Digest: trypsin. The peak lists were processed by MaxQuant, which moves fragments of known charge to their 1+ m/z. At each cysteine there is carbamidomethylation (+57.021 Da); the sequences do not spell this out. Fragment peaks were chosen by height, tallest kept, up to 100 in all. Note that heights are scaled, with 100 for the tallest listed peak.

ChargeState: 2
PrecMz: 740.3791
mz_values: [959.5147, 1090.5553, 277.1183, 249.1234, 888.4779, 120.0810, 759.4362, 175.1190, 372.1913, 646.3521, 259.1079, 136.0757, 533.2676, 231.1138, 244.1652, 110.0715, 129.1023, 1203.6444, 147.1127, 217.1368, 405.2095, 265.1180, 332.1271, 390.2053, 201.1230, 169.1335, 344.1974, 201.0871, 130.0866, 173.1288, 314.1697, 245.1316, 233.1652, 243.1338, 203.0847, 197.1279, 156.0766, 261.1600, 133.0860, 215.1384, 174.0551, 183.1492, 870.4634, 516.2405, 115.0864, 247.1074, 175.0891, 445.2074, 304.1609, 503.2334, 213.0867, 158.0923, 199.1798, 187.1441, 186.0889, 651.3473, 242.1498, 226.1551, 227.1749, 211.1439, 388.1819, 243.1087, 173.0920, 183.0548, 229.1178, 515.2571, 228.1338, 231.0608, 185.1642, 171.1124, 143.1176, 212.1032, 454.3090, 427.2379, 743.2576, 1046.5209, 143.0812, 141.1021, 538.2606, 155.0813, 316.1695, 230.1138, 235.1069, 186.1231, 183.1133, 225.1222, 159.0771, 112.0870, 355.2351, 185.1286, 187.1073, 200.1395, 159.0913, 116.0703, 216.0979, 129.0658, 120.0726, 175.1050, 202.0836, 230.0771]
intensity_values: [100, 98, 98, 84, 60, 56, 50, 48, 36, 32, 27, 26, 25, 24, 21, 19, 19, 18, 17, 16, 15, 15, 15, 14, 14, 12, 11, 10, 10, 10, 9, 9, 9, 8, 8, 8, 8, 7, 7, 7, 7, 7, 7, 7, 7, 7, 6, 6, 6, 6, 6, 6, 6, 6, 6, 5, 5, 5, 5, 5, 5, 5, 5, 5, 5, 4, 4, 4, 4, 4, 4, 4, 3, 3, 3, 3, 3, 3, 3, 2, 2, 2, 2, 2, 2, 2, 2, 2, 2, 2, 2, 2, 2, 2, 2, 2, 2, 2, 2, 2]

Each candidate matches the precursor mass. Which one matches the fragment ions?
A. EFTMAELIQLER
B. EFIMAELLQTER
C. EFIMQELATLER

Answer: B, EFIMAELLQTER. Match counts for b and y ions: 4 for A, 12 for B and 7 for C.

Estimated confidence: firm
What each peak is:
- 959.51: y8
- 1090.56: y9
- 277.12: b2
- 249.12: a2
- 888.48: y7
- 120.08: immonium F
- 759.44: y6
- 175.12: y1
- 372.19: b3-H2O
- 646.35: y5
- 259.11: b2-H2O
- 533.27: y4
- 1203.64: y10
- 217.14: IM-CO internal
- 405.21: y3
- 332.13: MAE internal
- 390.21: b3
- 201.09: AE internal
- 314.17: AEL internal
- 245.13: IM internal
- 233.17: FI-CO internal
- 243.13: EL internal
- 203.08: MA internal
- 261.16: FI internal
- 215.14: EL-CO internal
- 870.46: y7-H2O
- 516.24: y4-NH3
- 175.09: MA-CO internal
- 304.16: y2
- 503.23: b4-H2O
- 158.09: y1-NH3
- 199.18: LL-CO internal
- 242.15: LQ internal
- 227.17: LL internal
- 388.18: y3-NH3
- 173.09: AE-CO internal
- 515.26: y4-H2O
- 212.10: QT-H2O internal
- 316.17: IMA internal
- 230.11: QT internal
- 225.12: EL-H2O internal
- 112.09: immonium R-NH3
- 355.24: LLQ internal